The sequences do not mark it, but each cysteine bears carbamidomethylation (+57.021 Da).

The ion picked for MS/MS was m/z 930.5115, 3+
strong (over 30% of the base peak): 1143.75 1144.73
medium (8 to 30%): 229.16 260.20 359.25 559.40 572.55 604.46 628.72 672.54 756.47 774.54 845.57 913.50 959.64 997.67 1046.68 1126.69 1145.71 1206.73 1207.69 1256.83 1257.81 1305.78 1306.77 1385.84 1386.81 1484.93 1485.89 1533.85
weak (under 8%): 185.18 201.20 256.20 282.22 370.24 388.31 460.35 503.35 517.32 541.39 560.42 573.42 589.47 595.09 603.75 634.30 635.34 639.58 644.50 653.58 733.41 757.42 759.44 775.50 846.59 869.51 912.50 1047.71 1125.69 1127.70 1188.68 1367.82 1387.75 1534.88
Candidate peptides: {"MKVTVISGSSSEVVELPSNAGLTDLKK": "99%"}
Modifications: none | Monoisotopic mass: 2788.4892 Da | Precursor mass error: +8.4 ppm | Explained intensity: 76% | Bonds covered: 18 of 26
Fragment ions: 260.20 = b2 | 359.25 = b3 | 388.31 = y3 | 460.35 = b4 | 503.35 = y4 | 541.39 = b5-H2O | 559.40 = b5 | 572.55 = y11++ | 604.46 = y5 | 653.58 = b13++ | 672.54 = b6 | 756.47 = y7-H2O | 757.42 = y7-H2O M+1 | 759.44 = b7 | 774.54 = y7 | 775.50 = y7 M+1 | 845.57 = y8 | 846.59 = y8 M+1 | 959.64 = y9 | 1046.68 = y10 | 1047.71 = y10 M+1 | 1125.69 = y11-H2O | 1126.69 = y11-NH3 | 1127.70 = y11-NH3 M+1 | 1143.75 = y11 | 1144.73 = y11 M+1 | 1188.68 = b12-H2O | 1206.73 = b12 | 1207.69 = b12 M+1 | 1256.83 = y12 | 1257.81 = y12 M+1 | 1305.78 = b13 | 1306.77 = b13 M+1 | 1367.82 = y13-H2O | 1385.84 = y13 | 1386.81 = y13 M+1 | 1484.93 = y14 | 1485.89 = y14 M+1 | 1533.85 = b15 | 1534.88 = b15 M+1

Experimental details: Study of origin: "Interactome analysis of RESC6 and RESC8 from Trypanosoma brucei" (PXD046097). Sample origin: Trypanosoma brucei. Sample conditions: strain: procyclic form 29-13; material: mitochondrial extract; extract: streptavidin pulldown of biotinylated proteins; genotype: parental (no TurboID). The proteins underwent trypsin digestion. Mass spectrometer: Orbitrap Fusion Lumos. Fragmentation method: HCD. Fragments were measured at unit resolution, so match them within 0.5 m/z.